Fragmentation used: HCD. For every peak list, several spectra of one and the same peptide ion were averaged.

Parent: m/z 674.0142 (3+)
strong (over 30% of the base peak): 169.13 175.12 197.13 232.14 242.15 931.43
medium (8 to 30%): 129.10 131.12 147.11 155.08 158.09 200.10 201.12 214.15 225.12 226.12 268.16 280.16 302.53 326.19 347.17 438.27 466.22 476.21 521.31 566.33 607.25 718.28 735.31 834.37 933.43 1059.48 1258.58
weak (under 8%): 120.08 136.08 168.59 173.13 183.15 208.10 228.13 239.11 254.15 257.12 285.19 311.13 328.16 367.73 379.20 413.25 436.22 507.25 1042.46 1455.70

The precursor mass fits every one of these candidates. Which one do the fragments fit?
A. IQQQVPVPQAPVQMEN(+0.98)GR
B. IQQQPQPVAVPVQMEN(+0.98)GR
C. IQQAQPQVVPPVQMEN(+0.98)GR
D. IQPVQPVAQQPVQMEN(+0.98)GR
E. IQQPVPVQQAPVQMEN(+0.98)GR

Candidate D. Series b and y, matched ions: 10 for A, 10 for B, 10 for C, 14 for D and 12 for E.

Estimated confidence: very high
What each peak is: y1-NH3 158.09, int PV-CO 169.13, y1 175.12, int PV 197.13, int AQ 200.10, a2 214.15, b2-NH3 225.12, int QP 226.12, int VQ 228.13, y2 232.14, b2 242.15, int QQ 257.12, int PVA 268.16, int AQQ 328.16, y3 347.17, b4 438.27, y8²⁺ 466.22, y4 476.21, int PVQPV 521.31, b5 566.33, y5 607.25, y6-NH3 718.28, y6 735.31, y7 834.37, y8 931.43, y9-NH3 1042.46, y9 1059.48, y11 1258.58